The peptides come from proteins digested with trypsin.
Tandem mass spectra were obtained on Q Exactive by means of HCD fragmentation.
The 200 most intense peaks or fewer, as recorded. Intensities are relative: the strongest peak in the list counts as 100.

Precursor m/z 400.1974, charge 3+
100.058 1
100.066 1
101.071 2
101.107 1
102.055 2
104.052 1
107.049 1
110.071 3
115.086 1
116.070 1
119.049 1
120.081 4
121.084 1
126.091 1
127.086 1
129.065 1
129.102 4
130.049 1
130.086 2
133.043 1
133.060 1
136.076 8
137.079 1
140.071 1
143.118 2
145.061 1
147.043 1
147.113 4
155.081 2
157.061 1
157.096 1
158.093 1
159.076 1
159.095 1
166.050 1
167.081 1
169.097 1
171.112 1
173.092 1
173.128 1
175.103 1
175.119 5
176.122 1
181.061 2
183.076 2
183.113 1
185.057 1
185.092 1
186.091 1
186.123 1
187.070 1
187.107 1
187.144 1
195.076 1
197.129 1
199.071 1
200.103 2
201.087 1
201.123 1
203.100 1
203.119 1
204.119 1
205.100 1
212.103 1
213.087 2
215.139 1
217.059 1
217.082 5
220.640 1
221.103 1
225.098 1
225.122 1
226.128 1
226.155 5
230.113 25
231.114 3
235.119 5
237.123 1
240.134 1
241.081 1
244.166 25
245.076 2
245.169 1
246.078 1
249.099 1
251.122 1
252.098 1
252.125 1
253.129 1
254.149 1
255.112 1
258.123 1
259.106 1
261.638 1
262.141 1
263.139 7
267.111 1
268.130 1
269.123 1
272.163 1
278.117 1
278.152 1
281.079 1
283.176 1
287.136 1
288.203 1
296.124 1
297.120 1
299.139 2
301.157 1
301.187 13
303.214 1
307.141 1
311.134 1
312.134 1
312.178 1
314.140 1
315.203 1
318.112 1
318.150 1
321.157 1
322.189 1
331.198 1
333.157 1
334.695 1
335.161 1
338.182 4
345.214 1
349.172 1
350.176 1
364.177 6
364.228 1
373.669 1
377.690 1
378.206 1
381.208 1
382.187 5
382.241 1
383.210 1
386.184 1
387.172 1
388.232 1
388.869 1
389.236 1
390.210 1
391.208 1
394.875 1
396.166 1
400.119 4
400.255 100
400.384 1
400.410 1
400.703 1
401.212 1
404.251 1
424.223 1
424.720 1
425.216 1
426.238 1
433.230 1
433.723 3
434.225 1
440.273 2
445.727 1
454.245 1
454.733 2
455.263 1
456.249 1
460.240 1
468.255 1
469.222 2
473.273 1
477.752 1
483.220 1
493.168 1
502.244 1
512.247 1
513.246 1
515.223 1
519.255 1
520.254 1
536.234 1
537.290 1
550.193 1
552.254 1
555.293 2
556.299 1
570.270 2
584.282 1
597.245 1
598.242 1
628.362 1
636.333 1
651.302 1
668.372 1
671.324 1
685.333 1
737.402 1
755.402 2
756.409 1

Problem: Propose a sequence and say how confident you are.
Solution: DEAQSLSHSPK
Conf.: 0.90

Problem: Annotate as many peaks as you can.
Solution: 101.071: immonium Q, 101.107: immonium K, 102.055: immonium E, 110.071: immonium H, 129.102: y1-H2O, 130.086: y1-NH3, 147.113: y1, 157.096: y3-H2O^2+, 217.082: a2, 226.155: y2-H2O, 244.166: y2, 245.076: b2, 245.169: y2 iso1, 246.078: b2 iso1, 269.123: int. AQS-H2O, 278.152: y5^2+, 287.136: int. AQS, 331.198: y3, 334.695: y6^2+, 338.182: int. LSH, 378.206: y7^2+, 425.216: int. SLSH, 433.230: y8-H2O^2+, 433.723: y8-NH3^2+, 434.225: y8-NH3^2+ iso1, 468.255: y4, 477.752: y9^2+, 555.293: y5, 556.299: y5 iso1, 668.372: y6, 737.402: y7-H2O, 755.402: y7, 756.409: y7 iso1

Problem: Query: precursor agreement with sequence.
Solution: The calculated m/z comes out at 400.1948, for an error of +6.5 ppm.

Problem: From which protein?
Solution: PDZ domain-containing protein 8 (PDZD8, Q8NEN9, Homo sapiens), residues 513 to 523.

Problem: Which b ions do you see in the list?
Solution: b2.